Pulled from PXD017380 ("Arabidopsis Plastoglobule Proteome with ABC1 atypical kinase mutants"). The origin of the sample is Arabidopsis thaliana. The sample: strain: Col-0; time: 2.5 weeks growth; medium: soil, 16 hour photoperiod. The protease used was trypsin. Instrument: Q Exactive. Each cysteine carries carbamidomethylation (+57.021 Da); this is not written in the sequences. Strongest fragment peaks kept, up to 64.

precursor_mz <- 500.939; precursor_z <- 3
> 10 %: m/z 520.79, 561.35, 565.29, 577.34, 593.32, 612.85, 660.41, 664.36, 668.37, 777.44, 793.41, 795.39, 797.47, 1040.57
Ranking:
- FEALGWHVIW(ox)VK (prob. 0.70)
- something else (prob. 0.30)
Precursor neutral mass: 1499.795 Da
Identified fragments: 561.35 [y4], 660.41 [y5], 797.47 [y6], 1040.57 [y8], 520.79 [y8++], 577.34 [y9++], 612.85 [y10++], 668.37 [y11-H2O++]